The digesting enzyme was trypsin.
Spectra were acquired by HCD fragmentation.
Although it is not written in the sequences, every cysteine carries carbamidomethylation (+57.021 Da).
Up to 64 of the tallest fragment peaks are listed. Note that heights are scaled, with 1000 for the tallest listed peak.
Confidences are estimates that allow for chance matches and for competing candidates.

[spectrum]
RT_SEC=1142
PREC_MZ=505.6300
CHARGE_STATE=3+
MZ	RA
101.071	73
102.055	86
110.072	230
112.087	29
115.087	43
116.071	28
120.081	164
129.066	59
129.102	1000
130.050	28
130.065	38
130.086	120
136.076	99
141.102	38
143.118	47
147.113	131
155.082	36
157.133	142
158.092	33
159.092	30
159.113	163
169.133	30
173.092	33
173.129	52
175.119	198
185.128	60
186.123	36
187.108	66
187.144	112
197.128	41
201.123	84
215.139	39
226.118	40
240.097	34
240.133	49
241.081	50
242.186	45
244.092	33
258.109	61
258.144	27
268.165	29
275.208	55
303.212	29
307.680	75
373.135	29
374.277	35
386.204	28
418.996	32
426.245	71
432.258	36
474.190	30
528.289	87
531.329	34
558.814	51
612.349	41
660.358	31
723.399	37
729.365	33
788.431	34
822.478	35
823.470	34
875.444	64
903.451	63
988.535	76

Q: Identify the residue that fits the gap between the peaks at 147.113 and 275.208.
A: Difference 128.095, in line with lysine (K) (residue mass 128.095).

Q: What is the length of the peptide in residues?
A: The peptide is 13 residues long.

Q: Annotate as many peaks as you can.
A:
| m/z | ion |
|---|---|
| 147.113 | y1+ +K |
| 275.208 | y2+ +K |
| 374.277 | y3+ +V |
| 875.444 | y7+ |
| 988.535 | y8+ +I |
| 558.814 | y9++ +K |
| 185.128 | b2+ +LA |
| 129.102 | y1-H2O+ |
| 130.086 | y1-NH3+ |
| 307.680 | y5-H2O++ |
| 268.165 | b3-H2O+ |
| 157.133 | a2+ |
| 102.055 | imm. E |

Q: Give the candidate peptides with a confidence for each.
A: LATLKIENEEVKK (99%)

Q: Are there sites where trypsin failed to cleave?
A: Missed cleavages: 2; C-terminal to K5 and K12.

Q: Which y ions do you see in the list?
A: y1, y2, y3, y7, y8 and y9.